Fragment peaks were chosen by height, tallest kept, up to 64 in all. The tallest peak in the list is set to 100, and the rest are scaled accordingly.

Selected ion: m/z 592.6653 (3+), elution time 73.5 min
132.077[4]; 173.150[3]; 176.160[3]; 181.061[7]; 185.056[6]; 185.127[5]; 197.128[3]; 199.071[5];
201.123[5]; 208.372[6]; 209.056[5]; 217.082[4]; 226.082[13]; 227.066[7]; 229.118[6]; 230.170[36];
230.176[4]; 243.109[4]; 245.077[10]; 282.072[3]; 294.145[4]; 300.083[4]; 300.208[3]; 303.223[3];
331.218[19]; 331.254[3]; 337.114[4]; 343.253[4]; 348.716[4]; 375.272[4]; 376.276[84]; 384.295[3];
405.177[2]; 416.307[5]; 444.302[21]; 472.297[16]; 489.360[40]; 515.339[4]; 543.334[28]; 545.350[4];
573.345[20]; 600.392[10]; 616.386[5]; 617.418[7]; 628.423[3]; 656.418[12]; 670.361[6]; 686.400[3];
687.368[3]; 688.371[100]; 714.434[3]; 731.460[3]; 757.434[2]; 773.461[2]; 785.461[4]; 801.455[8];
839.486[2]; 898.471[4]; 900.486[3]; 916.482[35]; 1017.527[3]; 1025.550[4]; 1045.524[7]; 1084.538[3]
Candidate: [TMT6plex]-TIEDLDENQLK[TMT6plex]
P(correct): 99%
Mods: a TMT 6/10/11-plex tag on the N-terminus and a TMT 6/10/11-plex tag on K11
Precursor mass error: +1.3 ppm
Intensity explained: 70%
Bond coverage: 10 of 10
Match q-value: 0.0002
Protein: Damage-control phosphatase ARMT1 (ARMT1, Q9H993)
Order taken from the database: none
Peak identities: {"201.12": "int DL-CO", "217.08": "int ED-CO", "227.07": "int ED-H2O", "229.12": "int DL", "230.17": "intact tag", "243.11": "int NQ", "245.08": "int ED", "303.22": "a1", "331.22": "b1", "376.28": "y1", "416.31": "a2", "444.30": "b2", "489.36": "y2", "545.35": "a3", "573.35": "b3", "600.39": "y3-NH3", "617.42": "y3", "670.36": "b4-H2O", "688.37": "b4", "714.43": "y4-NH3", "731.46": "y4", "773.46": "a5", "801.46": "b5", "898.47": "b6-H2O", "916.48": "b6", "1017.53": "a7", "1045.52": "b7"}

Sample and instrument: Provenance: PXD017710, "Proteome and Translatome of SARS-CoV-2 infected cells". Sample origin: Homo sapiens. Sample details: run type: fraction series; material: cells; fraction: 2. Protease for the digest: trypsin. The spectra come from Q Exactive HF, and fragmentation was by HCD.